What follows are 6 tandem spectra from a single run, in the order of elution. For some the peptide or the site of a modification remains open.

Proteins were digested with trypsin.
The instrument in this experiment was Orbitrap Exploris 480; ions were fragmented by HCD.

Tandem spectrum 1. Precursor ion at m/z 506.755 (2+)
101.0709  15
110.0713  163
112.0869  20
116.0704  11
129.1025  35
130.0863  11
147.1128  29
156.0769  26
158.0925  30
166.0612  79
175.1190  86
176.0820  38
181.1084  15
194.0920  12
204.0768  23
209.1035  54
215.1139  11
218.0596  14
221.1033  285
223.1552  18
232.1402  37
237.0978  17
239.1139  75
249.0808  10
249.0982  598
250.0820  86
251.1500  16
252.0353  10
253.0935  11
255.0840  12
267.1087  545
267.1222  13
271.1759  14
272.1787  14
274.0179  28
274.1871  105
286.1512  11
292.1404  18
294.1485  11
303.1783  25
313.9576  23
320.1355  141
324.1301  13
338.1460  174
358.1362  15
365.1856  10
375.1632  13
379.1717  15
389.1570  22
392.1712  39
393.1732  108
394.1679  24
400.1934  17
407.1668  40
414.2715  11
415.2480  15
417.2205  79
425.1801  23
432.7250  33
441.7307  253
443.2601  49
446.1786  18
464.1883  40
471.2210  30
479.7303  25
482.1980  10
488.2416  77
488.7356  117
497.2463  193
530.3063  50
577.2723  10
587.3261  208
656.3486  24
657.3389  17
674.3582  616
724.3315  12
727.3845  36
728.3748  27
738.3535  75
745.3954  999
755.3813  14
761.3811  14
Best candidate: EHASGLNAGR selected as M+1, firm
Mods: none
Matched intensity: 73%
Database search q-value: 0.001
Identified fragments:
m/z 745.3954: y8+
m/z 674.3582: y7+
m/z 249.0982: b2-H2O+
m/z 267.1087: b2+
m/z 441.7307: y9++
m/z 587.3261: y6+
m/z 497.2463: precursor-H2O++
m/z 338.1460: b3+
m/z 110.0713: Imm-H
m/z 320.1355: b3-H2O+
m/z 175.1190: y1+
m/z 417.2205: y4+
m/z 239.1139: a2+
m/z 209.1035: int(HA)
m/z 530.3063: y5+
m/z 407.1668: b4-H2O+
m/z 464.1883: b5-H2O+
m/z 232.1402: y2+
m/z 727.3845: y8-H2O+
m/z 432.7250: y9-H2O++
m/z 158.0925: y1-NH3+
m/z 728.3748: y8-NH3+
m/z 303.1783: y3+
m/z 656.3486: y7-H2O+
m/z 425.1801: b4+
m/z 112.0869: Imm-R-NH3
m/z 400.1934: y4-NH3+
m/z 181.1084: int(HA-CO)
m/z 286.1512: y3-NH3+
m/z 215.1139: y2-NH3+
m/z 482.1980: b5+
m/z 577.2723: b6-H2O+

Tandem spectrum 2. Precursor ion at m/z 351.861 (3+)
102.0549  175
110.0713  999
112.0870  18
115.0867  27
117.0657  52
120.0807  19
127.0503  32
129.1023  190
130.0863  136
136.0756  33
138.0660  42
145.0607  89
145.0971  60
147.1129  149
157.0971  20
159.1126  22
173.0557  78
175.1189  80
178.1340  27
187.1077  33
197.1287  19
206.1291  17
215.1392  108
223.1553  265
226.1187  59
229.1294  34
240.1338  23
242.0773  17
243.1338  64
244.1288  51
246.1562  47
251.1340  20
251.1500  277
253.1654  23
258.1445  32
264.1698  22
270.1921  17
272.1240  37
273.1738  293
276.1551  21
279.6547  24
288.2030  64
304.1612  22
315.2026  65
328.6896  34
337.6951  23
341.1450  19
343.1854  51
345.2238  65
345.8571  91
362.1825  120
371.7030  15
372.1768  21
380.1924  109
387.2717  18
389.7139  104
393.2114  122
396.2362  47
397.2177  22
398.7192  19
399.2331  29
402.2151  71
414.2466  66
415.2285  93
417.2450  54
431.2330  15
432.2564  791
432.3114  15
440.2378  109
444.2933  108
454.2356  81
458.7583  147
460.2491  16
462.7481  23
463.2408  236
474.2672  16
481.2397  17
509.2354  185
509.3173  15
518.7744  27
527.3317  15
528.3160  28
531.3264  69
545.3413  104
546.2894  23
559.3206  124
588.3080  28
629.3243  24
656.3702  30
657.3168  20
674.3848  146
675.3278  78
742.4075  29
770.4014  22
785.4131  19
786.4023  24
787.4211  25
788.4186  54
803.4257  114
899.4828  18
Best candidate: HLEELREK, firm
Mods: none
Matched intensity: 68%
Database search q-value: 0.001
Termini: one end was not made by the enzyme
Identified fragments:
m/z 110.0713: Imm-H
m/z 432.2564: y3+
m/z 273.1738: y4++
m/z 251.1500: b2+
m/z 223.1553: a2+
m/z 129.1023: y1-H2O+
m/z 509.2354: b4+
m/z 102.0549: Imm-E
m/z 147.1129: y1+
m/z 458.7583: y7++
m/z 674.3848: y5+
m/z 130.0863: y1-NH3+
m/z 393.2114: y6-H2O++
m/z 362.1825: b3-H2O+
m/z 803.4257: y6+
m/z 380.1924: b3+
m/z 215.1392: int(LE-CO)
m/z 389.7139: b6++
m/z 545.3413: y4+
m/z 415.2285: y3-NH3+
m/z 345.8571: precursor-H2O+++
m/z 454.2356: b7++
m/z 402.2151: y6++
m/z 414.2466: y3-H2O+
m/z 243.1338: int(LE)
m/z 328.6896: y5-H2O++
m/z 258.1445: y2-H2O+
m/z 656.3702: y5-H2O+
m/z 399.2331: int(ELR)
m/z 528.3160: y4-NH3+
m/z 786.4023: y6-NH3+
m/z 337.6951: y5++
m/z 264.1698: y4-H2O++
m/z 372.1768: int(LEE)
m/z 276.1551: y2+
m/z 785.4131: y6-H2O+
m/z 112.0870: Imm-R-NH3
m/z 899.4828: y7-NH3+
m/z 481.2397: a4+
m/z 270.1921: int(LR)
m/z 527.3317: y4-H2O+

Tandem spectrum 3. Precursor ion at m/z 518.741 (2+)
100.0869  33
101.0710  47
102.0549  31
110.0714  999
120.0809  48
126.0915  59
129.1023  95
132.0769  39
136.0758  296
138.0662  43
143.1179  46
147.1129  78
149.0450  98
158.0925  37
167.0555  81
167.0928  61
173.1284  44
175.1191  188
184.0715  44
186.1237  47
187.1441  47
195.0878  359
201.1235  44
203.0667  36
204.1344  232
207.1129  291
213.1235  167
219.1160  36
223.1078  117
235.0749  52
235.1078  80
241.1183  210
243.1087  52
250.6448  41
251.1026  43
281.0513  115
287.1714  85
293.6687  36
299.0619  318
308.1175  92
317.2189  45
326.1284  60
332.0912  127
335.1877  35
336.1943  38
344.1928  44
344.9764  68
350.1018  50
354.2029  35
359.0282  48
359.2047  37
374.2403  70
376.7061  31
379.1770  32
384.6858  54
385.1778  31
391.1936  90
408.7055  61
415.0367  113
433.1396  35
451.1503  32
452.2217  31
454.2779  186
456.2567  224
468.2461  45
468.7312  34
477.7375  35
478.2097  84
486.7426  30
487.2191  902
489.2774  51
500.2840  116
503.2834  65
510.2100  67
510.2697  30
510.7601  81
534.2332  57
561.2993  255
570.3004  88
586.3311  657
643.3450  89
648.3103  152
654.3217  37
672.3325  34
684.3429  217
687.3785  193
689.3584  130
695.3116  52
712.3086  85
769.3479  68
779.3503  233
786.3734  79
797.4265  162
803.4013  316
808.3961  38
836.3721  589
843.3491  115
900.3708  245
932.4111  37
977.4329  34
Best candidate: N[Deamidated]SM[Oxidation]TPGSGIR, tentative
Identified fragments:
m/z 586.3311: y6+
m/z 687.3785: y7+
m/z 175.1191: y1+
m/z 332.0912: b3-H2O+
m/z 408.7055: y8-H2O++
m/z 489.2774: y5+
m/z 350.1018: b3+
m/z 344.1928: y7++
m/z 158.0925: y1-NH3+
m/z 293.6687: y6++
m/z 203.0667: b2+
m/z 433.1396: b4-H2O+
m/z 335.1877: y7-H2O++
m/z 451.1503: b4+
m/z 452.2217: y9-H2O++
m/z 486.7426: precursor-CH4SO++

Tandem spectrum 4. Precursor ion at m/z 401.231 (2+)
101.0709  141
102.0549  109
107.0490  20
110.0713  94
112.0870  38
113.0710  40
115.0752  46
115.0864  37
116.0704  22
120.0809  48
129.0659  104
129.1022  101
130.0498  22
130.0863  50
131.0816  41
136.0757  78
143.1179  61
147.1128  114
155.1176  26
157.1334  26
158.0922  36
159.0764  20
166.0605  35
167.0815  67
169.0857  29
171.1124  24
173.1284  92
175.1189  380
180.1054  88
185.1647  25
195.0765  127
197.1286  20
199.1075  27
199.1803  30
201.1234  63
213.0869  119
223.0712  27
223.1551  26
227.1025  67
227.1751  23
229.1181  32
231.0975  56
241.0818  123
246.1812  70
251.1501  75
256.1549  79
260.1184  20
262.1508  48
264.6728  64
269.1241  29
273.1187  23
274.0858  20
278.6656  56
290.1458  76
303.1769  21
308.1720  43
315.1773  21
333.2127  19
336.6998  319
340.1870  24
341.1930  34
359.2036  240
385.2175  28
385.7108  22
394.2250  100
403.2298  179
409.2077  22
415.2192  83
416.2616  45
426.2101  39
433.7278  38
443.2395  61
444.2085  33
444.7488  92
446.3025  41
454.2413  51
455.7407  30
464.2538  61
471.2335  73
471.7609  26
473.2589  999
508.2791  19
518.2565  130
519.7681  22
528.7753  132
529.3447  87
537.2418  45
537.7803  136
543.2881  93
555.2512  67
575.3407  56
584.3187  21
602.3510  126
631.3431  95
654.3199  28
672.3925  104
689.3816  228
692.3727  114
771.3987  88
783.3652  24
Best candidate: GAPELSVK selected as M+1, fair
Identified fragments:
m/z 336.6998: y6++
m/z 101.0709: a2+
m/z 147.1128: y1+
m/z 102.0549: Imm-E
m/z 129.0659: b2+
m/z 672.3925: y6+
m/z 129.1022: y1-H2O+
m/z 246.1812: y2+
m/z 575.3407: y5+
m/z 130.0863: y1-NH3+
m/z 333.2127: y3+

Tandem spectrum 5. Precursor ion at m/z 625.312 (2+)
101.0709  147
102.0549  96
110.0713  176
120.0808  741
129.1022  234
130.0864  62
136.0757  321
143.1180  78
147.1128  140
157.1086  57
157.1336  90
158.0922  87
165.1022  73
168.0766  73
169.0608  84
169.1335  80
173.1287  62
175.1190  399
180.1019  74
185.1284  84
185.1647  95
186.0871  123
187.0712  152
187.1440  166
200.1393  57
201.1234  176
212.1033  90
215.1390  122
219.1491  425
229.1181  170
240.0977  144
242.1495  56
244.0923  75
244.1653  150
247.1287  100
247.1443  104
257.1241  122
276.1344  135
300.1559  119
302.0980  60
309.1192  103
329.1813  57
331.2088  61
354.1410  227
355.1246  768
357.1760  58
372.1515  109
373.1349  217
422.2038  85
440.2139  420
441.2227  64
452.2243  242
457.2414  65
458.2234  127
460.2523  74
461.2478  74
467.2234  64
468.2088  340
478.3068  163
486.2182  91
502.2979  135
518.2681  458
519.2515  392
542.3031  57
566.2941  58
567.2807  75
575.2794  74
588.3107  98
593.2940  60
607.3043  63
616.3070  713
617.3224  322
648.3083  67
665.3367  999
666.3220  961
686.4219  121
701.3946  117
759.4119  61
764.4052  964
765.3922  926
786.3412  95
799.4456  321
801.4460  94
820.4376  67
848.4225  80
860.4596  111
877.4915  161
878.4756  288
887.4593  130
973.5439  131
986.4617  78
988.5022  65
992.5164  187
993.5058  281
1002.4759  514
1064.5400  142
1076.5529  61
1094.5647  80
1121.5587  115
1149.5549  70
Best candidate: QGADIVFGSAQ[Deamidated]R, fair
Identified fragments:
m/z 666.3220: y6+
m/z 765.3922: y7+
m/z 355.1246: b4-NH3+
m/z 120.0808: Imm-F
m/z 616.3070: precursor-H2O++
m/z 175.1190: y1+
m/z 519.2515: y5+
m/z 468.2088: b5-NH3+
m/z 878.4756: y8+
m/z 993.5058: y9+
m/z 354.1410: b4-H2O+
m/z 101.0709: a1+
m/z 240.0977: b3-NH3+
m/z 1064.5400: y10+
m/z 186.0871: b2+
m/z 257.1241: b3+
m/z 300.1559: int(ADI)
m/z 1121.5587: y11+
m/z 860.4596: y8-H2O+
m/z 372.1515: b4+
m/z 158.0922: a2+
m/z 169.0608: b2-NH3+
m/z 244.0923: int(GAD)
m/z 567.2807: b6-NH3+
m/z 168.0766: b2-H2O+
m/z 648.3083: y6-H2O+
m/z 467.2234: b5-H2O+
m/z 357.1760: int(GADI)
m/z 566.2941: b6-H2O+
m/z 157.1086: y1-H2O+

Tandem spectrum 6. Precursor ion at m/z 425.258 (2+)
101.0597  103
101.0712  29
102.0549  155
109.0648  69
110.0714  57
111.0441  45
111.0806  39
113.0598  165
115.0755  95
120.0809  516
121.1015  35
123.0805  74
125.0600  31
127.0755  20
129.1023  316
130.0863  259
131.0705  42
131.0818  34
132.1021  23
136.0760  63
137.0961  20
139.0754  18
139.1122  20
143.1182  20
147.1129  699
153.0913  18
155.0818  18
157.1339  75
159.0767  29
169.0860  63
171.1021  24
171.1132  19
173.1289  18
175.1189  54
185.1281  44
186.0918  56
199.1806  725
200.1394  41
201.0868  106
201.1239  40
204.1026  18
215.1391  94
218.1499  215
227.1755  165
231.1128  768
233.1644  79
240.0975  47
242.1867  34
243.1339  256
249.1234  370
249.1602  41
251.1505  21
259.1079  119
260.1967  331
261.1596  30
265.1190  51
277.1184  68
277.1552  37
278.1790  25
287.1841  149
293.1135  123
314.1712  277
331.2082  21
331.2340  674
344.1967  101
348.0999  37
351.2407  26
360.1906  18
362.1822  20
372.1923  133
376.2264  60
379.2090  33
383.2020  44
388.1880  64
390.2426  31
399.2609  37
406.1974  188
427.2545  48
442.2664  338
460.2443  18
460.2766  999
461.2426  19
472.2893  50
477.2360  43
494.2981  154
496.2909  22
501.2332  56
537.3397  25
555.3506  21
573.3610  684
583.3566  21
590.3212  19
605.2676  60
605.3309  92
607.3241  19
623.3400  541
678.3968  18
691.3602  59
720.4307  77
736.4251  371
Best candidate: LLQ[Deamidated]YLAK, firm
Mods: deamidation on Q3
Matched intensity: 35%
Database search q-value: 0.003
Identified fragments:
m/z 199.1806: a2+
m/z 147.1129: y1+
m/z 331.2340: y3+
m/z 623.3400: y5+
m/z 736.4251: y6+
m/z 129.1023: y1-H2O+
m/z 130.0863: y1-NH3+
m/z 218.1499: y2+
m/z 406.1974: int(LQ[Deamidated]Y)
m/z 227.1755: b2+
m/z 494.2981: y4+
m/z 136.0760: Imm-Y
m/z 477.2360: int(Q[Deamidated]YLA)
m/z 200.1394: y2-H2O+
m/z 201.1239: y2-NH3+